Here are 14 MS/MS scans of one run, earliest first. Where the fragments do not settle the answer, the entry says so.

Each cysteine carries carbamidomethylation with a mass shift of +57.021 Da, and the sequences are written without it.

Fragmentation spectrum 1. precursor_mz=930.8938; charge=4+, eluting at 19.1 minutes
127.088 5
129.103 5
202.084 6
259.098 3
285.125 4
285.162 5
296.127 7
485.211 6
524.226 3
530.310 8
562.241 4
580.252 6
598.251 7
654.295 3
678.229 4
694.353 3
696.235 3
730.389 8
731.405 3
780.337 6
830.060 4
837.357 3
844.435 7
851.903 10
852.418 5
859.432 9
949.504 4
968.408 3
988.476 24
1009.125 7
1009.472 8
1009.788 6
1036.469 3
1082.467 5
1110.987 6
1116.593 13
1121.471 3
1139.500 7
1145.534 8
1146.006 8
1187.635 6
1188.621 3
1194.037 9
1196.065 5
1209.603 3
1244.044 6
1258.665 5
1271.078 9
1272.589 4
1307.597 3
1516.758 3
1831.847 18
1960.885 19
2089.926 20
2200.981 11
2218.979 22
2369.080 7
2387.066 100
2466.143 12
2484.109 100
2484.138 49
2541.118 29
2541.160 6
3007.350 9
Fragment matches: y5 530.310, y7 +AE 730.389, y8 +E 859.432, y9 +E 988.476, y12 +AAK 1258.665, y13^2 +E 694.353, y16^2 +GEE 851.903, y17 +E 1831.847, y18 +E 1960.885, y18^3 654.295, y19 +E 2089.926, y20 +E 2218.979, y22 +PA 2387.066, y22^2 1194.037, y23 +P 2484.109, y24 +G 2541.118, y24^2 1271.078, y29^3 1009.125, b2 +NS 202.084, b6 696.235, y19-H2O^2 1036.469, y20-H2O 2200.981, y22-H2O 2369.080, y23-H2O 2466.143, y29-H2O 3007.350, b3-H3PO4 285.125, b6-H3PO4 598.251, b6-H2O 678.229
Interpretation: NST(ph)PSEPDSGQGPPAEEEEGEEEAAKEEAEAQGVR
Assignment confidence: 0.75
Close rivals: NSTPS(ph)EPDSGQGPPAEEEEGEEEAAKEEAEAQGVR, 0.10
The site of the modification is ambiguous.
Measured neutral mass: 3719.546 Da

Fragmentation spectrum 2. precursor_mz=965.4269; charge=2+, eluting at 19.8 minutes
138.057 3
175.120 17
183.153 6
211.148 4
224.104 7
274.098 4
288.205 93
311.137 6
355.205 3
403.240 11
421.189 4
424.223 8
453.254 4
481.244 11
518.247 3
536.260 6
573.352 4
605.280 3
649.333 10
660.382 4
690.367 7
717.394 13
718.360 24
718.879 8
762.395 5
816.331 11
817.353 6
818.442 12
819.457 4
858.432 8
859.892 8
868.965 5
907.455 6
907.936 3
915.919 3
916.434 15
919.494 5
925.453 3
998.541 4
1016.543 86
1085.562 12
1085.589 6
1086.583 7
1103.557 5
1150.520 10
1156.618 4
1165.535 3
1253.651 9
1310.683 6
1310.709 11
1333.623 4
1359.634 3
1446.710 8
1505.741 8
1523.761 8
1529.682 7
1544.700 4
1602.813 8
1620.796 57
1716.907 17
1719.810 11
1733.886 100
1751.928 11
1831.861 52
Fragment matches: y1 +R 175.120, y2 +I 288.205, y7 717.394, y8 +T 818.442, y9 +T 919.494, y10 +P 1016.543, b2 +LP 211.148, y10-H2O 998.541, y11-H3PO4 1085.562, y11-H2O 1165.535, y13-H3PO4 1253.651, y13-H2O 1333.623, y14-H3PO4 1310.683, y18-H3PO4^2 859.892, b5-H3PO4 424.223, b6-H3PO4 481.244, b8-H3PO4 649.333, b9-H3PO4 816.331, p-H3PO4^2 916.434
Interpretation: LPSGS(ph)GPAS(ph)PTTGSAVDIR
Assignment confidence: 0.75
Close rivals: LPS(ph)GSGPAS(ph)PTTGSAVDIR, 0.20
The site of the modification is ambiguous.
Measured neutral mass: 1928.839 Da

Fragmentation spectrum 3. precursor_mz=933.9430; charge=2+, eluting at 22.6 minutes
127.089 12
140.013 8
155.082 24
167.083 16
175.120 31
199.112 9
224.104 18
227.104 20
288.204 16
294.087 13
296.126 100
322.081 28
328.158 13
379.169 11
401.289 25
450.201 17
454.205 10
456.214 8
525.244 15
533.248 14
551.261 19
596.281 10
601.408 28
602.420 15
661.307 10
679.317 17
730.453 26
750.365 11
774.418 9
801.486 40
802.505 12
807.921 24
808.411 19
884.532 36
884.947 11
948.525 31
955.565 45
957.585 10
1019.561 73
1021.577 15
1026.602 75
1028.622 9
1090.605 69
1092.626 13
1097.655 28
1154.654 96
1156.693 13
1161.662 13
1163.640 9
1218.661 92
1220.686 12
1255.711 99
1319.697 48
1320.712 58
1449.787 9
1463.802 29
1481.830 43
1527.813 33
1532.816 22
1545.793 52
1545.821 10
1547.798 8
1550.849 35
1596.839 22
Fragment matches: y1 +R 175.120, y2 +I 288.204, y3 +I 401.289, y5 +SI 601.408, y6 +E 730.453, y7 +A 801.486, y8 +M(ox) 948.525, y9 +A 1019.561, y10 +A 1090.605, y12 +GA 1218.661, y13 +T 1319.697, y15 +PE 1545.793, b2 +GP 155.082, b3 +S(ph) 322.081, y9-CH4SO 955.565, y10-CH4SO 1026.602, y12-CH4SO 1154.654, y13-CH4SO 1255.711, y15-H2O 1527.813, y16-H3PO4^2 807.921, b3-H3PO4 224.104, b5-H3PO4 450.201, b8-H3PO4 679.317, a2 127.089, a3 294.087, p-H3PO4^2 884.947, int(PE) 227.104, int(PETGA) 456.214
Interpretation: GPS(ph)PETGAAAM(ox)AESIIIR
Assignment confidence: 0.99
Close rivals: none found
Molecular formula: C75H128N21O30PS; Monoisotopic mass: 1865.8594 Da; Precursor error: +6.4 ppm; Bond coverage: 13 of 17; Measured neutral mass: 1865.871 Da; Residues whose order the peaks leave open: G1-P2, P4-E5, G7-A8, S14-I15

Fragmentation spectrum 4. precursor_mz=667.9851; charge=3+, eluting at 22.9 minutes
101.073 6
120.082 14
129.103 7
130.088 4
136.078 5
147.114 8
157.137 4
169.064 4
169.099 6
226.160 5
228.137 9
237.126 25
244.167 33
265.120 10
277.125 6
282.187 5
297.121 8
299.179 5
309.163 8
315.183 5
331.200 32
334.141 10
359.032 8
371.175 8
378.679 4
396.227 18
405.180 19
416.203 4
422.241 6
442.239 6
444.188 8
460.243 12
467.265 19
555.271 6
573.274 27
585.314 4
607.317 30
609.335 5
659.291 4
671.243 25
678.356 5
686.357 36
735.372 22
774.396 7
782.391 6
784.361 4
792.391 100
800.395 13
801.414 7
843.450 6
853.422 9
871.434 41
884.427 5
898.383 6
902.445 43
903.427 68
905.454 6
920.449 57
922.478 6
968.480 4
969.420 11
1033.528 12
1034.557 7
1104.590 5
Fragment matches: y1 +K 147.114, y2 +P 244.167, y3 +S 331.200, y4 +E 460.243, y5 +F 607.317, y6 +A 678.356, y7 +G 735.372, y8 +G 792.391, y9 +Q 920.449, y10 +I 1033.528, y11 +A 1104.590, b2 +TY 265.120, b6 671.243, b8 +IN 898.383, b9 +A 969.420, y1-H2O 129.103, y1-NH3 130.088, y4-H2O 442.239, y8-H2O 774.396, y9-H2O 902.445, y9-NH3 903.427, b3-H3PO4 334.141, b4-H3PO4 405.180, b6-H3PO4 573.274, b7-H3PO4 686.357, b8-H3PO4 800.395, b9-H3PO4 871.434, a2 237.126, int(AP) 169.099, int(IN) 228.137, int(PAIN) 396.227, int(PAINA) 467.265, imm(Q) 101.073, imm(F) 120.082, imm(Y) 136.078
Interpretation: TYS(ph)APAINAIQGGAFESPK
Assignment confidence: 0.90
Close rivals: T(ph)YSAPAINAIQGGAFESPK, 0.05
The site of the modification is ambiguous.
Molecular formula: C86H133N22O31P; Monoisotopic mass: 2000.9245 Da; Precursor error: +4.5 ppm; Bond coverage: 13 of 18; Measured neutral mass: 2000.933 Da; Residues whose order the peaks leave open: T1-Y2, S3-A6, I7-N8

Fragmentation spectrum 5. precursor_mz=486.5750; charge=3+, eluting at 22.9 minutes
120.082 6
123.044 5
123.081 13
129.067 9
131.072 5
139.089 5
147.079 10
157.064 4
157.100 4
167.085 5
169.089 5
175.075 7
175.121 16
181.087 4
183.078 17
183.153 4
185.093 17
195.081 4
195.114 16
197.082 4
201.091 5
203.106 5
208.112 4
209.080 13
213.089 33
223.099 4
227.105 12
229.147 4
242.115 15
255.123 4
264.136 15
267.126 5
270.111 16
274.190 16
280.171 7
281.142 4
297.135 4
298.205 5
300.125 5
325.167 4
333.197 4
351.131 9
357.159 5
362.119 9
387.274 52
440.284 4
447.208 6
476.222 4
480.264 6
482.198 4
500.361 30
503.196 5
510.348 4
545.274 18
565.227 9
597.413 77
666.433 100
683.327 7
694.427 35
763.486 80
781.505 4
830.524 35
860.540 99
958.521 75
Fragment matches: y1 +R 175.121, y2 +V 274.190, y3 +L 387.274, y4 +L 500.361, y5 +P 597.413, y8 +PPS(ph) 958.521, b2 +(ac)-AS 201.091, y6-H3PO4 666.433, y7-H3PO4 763.486, y8-H3PO4 860.540, b2-H2O 183.078, b3-H2O 270.111, b5-H2O 482.198, int(SP-CO) 157.100, int(SP-H2O) 167.085, int(SP) 185.093, int(PP) 195.114, int(PD) 213.089
Interpretation: (ac)-ASSPDPPS(ph)PLLVR
Assignment confidence: 0.99
Close rivals: none found
Molecular formula: C61H101N16O23P; Monoisotopic mass: 1456.6963 Da; Precursor error: +4.7 ppm; Bond coverage: 7 of 12; Measured neutral mass: 1456.703 Da; Residues whose order the peaks leave open: A1-S2, S3-D5, P6-S8

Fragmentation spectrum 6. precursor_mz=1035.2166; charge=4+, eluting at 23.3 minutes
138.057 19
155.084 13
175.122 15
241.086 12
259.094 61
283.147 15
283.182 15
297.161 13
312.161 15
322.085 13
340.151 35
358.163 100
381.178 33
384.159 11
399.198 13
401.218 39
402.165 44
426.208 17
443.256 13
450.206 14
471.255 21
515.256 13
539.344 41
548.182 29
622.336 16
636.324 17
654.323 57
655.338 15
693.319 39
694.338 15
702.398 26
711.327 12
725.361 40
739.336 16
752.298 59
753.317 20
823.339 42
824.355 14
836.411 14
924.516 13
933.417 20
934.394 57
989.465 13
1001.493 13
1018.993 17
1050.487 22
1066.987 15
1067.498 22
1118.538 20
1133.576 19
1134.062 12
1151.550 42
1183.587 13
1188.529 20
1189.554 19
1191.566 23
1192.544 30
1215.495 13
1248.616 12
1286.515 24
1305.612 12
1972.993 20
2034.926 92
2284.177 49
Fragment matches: y1 +R 175.122, y3 +PE 401.218, y6 +PSS(ph) 752.298, y7 +A 823.339, y22^2 1191.566, b2 +EE 259.094, b3 +V 358.163, y6-H3PO4 654.323, y7-H3PO4 725.361, b2-H2O 241.086, b3-H2O 340.151, b7-H3PO4 694.338, int(PGS(ph)) 322.085, int(PGPE) 381.178, int(ELTV) 443.256, int(PGS(ph)PE) 548.182
Interpretation: EEVIPGS(ph)PEPCPGQQAPGPEPSQPAQELTVQAPSS(ph)PER
Assignment confidence: 0.30
Close rivals: EEVIPGSPEPCPGQQAPGPEPSQPAQELT(ph)VQAPSS(ph)PER, 0.15; EEVIPGS(ph)PEPCPGQQAPGPEPSQPAQELTVQAPS(ph)SPER, 0.05; EEVIPGSPEPCPGQQAPGPEPS(ph)QPAQELTVQAPSS(ph)PER, 0.05
The site of the modification is ambiguous.
Measured neutral mass: 4136.837 Da

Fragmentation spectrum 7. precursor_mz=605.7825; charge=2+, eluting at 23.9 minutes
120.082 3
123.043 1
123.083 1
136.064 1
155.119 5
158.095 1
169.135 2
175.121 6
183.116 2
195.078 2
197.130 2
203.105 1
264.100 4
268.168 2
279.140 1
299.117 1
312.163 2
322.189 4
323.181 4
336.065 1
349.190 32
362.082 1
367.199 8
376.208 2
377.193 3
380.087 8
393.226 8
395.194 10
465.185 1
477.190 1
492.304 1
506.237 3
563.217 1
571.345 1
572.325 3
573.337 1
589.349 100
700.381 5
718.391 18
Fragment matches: y1 +R 175.121, y2 +F 322.189, y3 +A 393.226, y5 +PV 589.349, y6 +E 718.391, b3 +(pyro)-QT(ph)S 380.087, y1-NH3 158.095, y5-NH3 572.325, y6-H2O 700.381, b2-H3PO4 195.078, b4-H3PO4 395.194, int(PV-CO) 169.135, int(PV) 197.130, int(PVA) 268.168, imm(F) 120.082
Interpretation: (pyro)-QT(ph)SLEPVAFR
Assignment confidence: 0.55
Close rivals: (pyro)-QTS(ph)LEPVAFR, 0.40
The site of the modification is ambiguous.
Measured neutral mass: 1209.550 Da

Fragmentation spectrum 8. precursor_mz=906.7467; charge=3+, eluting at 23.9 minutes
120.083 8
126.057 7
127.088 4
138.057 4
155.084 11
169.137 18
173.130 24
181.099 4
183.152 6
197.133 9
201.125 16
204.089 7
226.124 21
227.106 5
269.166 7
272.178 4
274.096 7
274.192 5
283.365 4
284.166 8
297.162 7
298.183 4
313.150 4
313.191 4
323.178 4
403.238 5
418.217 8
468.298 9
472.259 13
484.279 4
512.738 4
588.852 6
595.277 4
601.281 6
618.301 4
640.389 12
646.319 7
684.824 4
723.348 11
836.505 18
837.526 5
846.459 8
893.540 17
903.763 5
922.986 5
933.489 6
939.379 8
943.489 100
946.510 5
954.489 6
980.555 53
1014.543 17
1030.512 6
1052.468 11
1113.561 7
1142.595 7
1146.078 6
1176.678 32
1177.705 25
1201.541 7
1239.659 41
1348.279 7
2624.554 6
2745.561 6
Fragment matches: y2 +VR 274.192, y3 +E 403.238, y5 +QD 646.319, y8 +PSL 943.489, y8^2 472.259, y9 +A 1014.543, y11 +GA 1142.595, y12 +P 1239.659, b2 +SL 201.125, b11-H3PO4 1030.512, a2 173.130
Interpretation: SLEPPPGS(ph)PGEAS(ph)LPGAAPSLQDEVR
Assignment confidence: 0.55
Close rivals: none found
Measured neutral mass: 2717.218 Da

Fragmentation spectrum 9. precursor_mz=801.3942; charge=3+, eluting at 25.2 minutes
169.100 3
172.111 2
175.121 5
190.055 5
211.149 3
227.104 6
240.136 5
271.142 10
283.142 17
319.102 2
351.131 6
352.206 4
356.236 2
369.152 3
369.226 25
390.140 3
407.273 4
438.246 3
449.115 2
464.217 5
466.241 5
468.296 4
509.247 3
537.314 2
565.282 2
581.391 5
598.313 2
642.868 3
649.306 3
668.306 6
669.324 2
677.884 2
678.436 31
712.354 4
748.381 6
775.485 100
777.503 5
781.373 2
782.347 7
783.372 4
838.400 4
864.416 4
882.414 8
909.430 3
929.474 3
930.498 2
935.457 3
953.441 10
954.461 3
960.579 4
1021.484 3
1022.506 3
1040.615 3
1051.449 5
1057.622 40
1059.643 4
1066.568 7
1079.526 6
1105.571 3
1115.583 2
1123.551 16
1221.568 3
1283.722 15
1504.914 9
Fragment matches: y1 +R 175.121, y3 +PP 369.226, y4 +V 468.296, y6 +PL 678.436, y7 +P 775.485, y9 +GQ 960.579, y10 +P 1057.622, y12 +PE 1283.722, y13^2 +A 677.884, y3-NH3 352.206, b4-H2O 449.115, b6-H3PO4 668.306, b7-H3PO4 782.347, b10-H3PO4 1021.484, int(PA) 169.100, int(PE) 227.104, int(PAA) 240.136, int(NPA) 283.142
Interpretation: S(ph)DPSLWNPAAPEPGQPPLVPPR
Assignment confidence: 0.70
Close rivals: SDPS(ph)LWNPAAPEPGQPPLVPPR, 0.30
The site of the modification is ambiguous.
Measured neutral mass: 2401.161 Da

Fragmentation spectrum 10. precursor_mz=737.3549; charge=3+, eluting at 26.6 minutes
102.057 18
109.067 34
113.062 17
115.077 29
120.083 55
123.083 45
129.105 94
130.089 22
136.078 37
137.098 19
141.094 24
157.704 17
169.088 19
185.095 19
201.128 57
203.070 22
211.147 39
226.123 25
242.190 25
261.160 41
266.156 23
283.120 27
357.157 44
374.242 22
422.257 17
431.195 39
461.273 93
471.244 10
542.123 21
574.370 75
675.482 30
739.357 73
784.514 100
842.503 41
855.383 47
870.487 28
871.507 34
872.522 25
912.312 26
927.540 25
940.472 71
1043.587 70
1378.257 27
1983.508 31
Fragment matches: y2 +NK 261.160, y3 +L 374.242, y4 +S 461.273, y5 +L 574.370, y7 +PL 784.514, y10 +GDS 1043.587, b2 +KL 242.190, y1-H2O 129.105, y1-NH3 130.089, b7-H3PO4 855.383, imm(E) 102.057, imm(F) 120.083
Interpretation: KLS(ph)FTES(ph)LTGDSPLLSLNK
Assignment confidence: 0.35
Close rivals: KLSFT(ph)ES(ph)LTGDSPLLSLNK, 0.25; KLS(ph)FT(ph)ESLTGDSPLLSLNK, 0.20
The site of the modification is ambiguous.
Measured neutral mass: 2209.043 Da

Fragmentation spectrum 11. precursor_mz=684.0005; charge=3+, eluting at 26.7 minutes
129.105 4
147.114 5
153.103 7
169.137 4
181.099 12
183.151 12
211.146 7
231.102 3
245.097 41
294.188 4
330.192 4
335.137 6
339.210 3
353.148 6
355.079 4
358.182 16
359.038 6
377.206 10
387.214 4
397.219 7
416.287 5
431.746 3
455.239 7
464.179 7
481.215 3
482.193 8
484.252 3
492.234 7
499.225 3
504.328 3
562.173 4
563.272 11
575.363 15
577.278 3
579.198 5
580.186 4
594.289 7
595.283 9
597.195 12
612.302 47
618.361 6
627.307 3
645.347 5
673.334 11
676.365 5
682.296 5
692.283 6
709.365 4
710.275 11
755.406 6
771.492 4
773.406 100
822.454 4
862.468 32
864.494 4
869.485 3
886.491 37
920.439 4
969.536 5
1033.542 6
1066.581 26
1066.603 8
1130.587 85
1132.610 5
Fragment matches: y1 +K 147.114, y3 +TE 377.206, y4 +D 492.234, y5 +A 563.272, y6 +L 676.365, y7 +P 773.406, y7^2 387.214, y8 +L 886.491, y9 +M(ox) 1033.542, y10 +P 1130.587, b5 597.195, b6 +I 710.275, y1-H2O 129.105, y7-H2O 755.406, y9-CH4SO 969.536, y10-CH4SO 1066.581, b5-H3PO4 499.225, b6-H3PO4 612.302, b7-H3PO4 709.365, int(IP-CO) 183.151, int(IP) 211.146, int(PM(ox)) 245.097, int(LPM(ox)) 358.182, int(PLPM(ox)) 455.239, int(PLADTE) 627.307
Interpretation: QS(ph)ATEIPLPM(ox)LPLADTEK
Assignment confidence: 0.60
Close rivals: QSAT(ph)EIPLPM(ox)LPLADTEK, 0.35
The site of the modification is ambiguous.
Measured neutral mass: 2048.980 Da

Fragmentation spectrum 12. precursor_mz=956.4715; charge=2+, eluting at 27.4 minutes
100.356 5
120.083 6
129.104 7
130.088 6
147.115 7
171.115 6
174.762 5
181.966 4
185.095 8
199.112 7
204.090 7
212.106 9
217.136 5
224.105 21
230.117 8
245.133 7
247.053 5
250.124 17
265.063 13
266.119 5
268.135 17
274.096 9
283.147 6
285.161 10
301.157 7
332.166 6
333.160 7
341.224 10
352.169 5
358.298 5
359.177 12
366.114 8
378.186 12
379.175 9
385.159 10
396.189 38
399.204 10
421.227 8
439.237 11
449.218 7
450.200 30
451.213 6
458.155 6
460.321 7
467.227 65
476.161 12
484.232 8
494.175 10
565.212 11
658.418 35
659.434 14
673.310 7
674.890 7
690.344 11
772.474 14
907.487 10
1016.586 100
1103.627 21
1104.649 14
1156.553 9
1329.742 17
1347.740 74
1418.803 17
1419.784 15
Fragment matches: y1 +K 147.115, y4 +SLI 460.321, y6 +PT 658.418, y7 +N 772.474, y9 +PF 1016.586, y10 +S 1103.627, y13 +APF 1418.803, b2 +S(ph)P 265.063, b3 +T 366.114, b4 +Q 494.175, b5 +A 565.212, y1-H2O 129.104, y1-NH3 130.088, y12-H2O 1329.742, b2-H2O 247.053, b3-H3PO4 268.135, b4-H2O 476.161, b11-H3PO4 1156.553, p-H3PO4^2 907.487, int(PT-CO) 171.115, int(SP) 185.095, int(PT) 199.112, int(NP) 212.106, int(PF-CO) 217.136, int(TQ) 230.117, int(PF) 245.133, int(TQA-H2O) 283.147, int(TQA) 301.157, int(PFS) 332.166, int(PFN) 359.177, imm(F) 120.083
Interpretation: S(ph)PTQAPFSPFNPTSLIK
Assignment confidence: 0.95
Close rivals: none found
Molecular formula: C85H131N20O28P; Monoisotopic mass: 1910.9179 Da; Precursor error: +5.5 ppm; Bond coverage: 10 of 16; Measured neutral mass: 1910.928 Da; Residues whose order the peaks leave open: S1-P2, P6-F7, P9-F10, P12-T13, S14-I16

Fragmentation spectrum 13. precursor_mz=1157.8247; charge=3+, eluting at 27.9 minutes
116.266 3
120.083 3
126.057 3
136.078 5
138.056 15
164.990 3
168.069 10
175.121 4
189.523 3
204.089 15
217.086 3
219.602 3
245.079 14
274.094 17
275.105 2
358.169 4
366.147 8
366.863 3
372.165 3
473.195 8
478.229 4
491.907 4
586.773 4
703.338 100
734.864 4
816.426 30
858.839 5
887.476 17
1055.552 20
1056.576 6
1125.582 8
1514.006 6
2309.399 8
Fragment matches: y1 +R 175.121, y4 +SSE 478.229, y6 +PQ 703.338, y7 +L 816.426, y8 +A 887.476, y10 +PA 1055.552, b2 +DE 245.079, b3 +L 358.169, b4 +D 473.195, a2 217.086, imm(F) 120.083, imm(Y) 136.078
Interpretation: DELDVSNFAEEFTEM(ox)DPTYS(ph)PAALPQSSER
Assignment confidence: 0.45
Close rivals: DELDVSNFAEEFTEM(ox)DPTY(ph)SPAALPQSSER, 0.05; DELDVS(ph)NFAEEFTEM(ox)DPTYSPAALPQSSER, 0.05
The site of the modification is ambiguous.
Measured neutral mass: 3470.452 Da

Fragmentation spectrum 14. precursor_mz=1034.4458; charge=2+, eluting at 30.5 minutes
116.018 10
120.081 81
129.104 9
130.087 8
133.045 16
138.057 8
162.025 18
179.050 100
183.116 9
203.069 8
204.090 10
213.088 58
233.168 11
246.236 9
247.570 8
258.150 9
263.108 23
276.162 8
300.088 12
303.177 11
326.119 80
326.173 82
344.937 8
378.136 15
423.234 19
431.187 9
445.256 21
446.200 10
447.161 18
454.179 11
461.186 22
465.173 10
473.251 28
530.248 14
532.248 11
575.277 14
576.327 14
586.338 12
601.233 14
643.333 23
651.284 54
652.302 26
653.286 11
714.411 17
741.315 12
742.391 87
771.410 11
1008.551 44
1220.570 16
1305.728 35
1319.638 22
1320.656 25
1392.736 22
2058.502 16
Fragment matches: y1 +C 179.050, y2 +F 326.119, y5 +PDL 651.284, b2 +FD 263.108, b3 +D 378.136, b11-H3PO4 1220.570, b12-H3PO4 1319.638, int(PDL) 326.173, imm(F) 120.081, imm(C(cam)) 133.045
Interpretation: FDDSLPS(ph)PHELVPDLFC
Assignment confidence: 0.80
Close rivals: FDDS(ph)LPSPHELVPDLFC, 0.10
The site of the modification is ambiguous.
Measured neutral mass: 2066.877 Da

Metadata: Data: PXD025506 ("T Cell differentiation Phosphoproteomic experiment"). The biological material was derived from Mus musculus. The study asks how T cell receptor, TGF-beta receptor and IL-6 receptor signals combine to shape early kinase signalling during regulatory T cell versus Th17 induction. D10.G4.1 mouse CD4+ T cells were left unactivated or stimulated for 10 min with combinations of CD3/CD28 beads, TGF-beta1 and IL-6 (four biological replicates), and phosphopeptides were quantified label-free. Sample details: strain: D10.G4.1 T cell line; material: CD4+ T cells; time: 10 min; medium: RPMI 1640 with 10% fetal bovine serum and IL-2; extract: Fe-NTA phosphopeptide enrichment of tryptic digest. Digestion enzyme: trypsin. Spectrometer: Q Exactive HF.